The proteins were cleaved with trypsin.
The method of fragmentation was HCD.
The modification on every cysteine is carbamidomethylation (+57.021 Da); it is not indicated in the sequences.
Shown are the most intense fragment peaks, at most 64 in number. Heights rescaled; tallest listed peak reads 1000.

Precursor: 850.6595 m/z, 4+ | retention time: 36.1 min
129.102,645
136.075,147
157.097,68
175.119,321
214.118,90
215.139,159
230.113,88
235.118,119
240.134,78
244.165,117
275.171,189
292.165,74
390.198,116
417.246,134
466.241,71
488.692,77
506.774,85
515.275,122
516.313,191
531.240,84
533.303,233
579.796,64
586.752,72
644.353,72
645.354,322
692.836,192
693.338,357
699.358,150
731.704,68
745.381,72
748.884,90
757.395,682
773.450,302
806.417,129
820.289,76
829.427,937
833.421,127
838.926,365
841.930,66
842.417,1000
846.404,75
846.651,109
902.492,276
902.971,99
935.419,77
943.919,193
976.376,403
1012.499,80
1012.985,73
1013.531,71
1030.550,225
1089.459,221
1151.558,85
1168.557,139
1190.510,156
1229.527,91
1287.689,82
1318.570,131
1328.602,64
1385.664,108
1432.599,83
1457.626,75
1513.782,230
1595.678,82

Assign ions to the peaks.
y1 (175.119) | y3 (417.246) | y4 (516.313) | y5 (645.354) | y6 (773.450) | y7 (902.492) | y8 (1030.550) | y11 (1287.689) | y11²⁺ (644.353) | y13 (1513.782) | y13²⁺ (757.395) | y14²⁺ (838.926) | y15²⁺ (902.971) | b2 (157.097) | b3 (214.118) | b9 (976.376) | b9²⁺ (488.692) | b10 (1089.459) | b11 (1190.510) | b12 (1318.570) | b13 (1432.599) | b14 (1595.678) | b16²⁺ (943.919) | y8-NH3 (1013.531) | y8-H2O²⁺ (506.774) | y13-NH3²⁺ (748.884) | b11-H2O²⁺ (586.752) | a2 (129.102) | p-NH3⁴⁺ (846.404) | int. IT (215.139) | int. TQ (230.113) | int. YK (292.165) | Imm-Y (136.075) | p-NH3⁴⁺ M+1 (846.651)

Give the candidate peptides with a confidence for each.
GVGSDRCEDITQNYKYPEGSLQEKEVLER (confidence 99%)

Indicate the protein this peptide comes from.
Protein 4.2 (EPB42, P16452), residues 422 to 450.

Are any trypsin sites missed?
Cleavage was missed after R6, K15 and K24, for a total of 3.

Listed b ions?
b2, b3, b9, b10, b11, b12, b13, b14 and b16.

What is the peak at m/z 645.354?
The annotation at m/z 645.354 is y5, which stands for the last 5 residues (EVLER), charge 1+.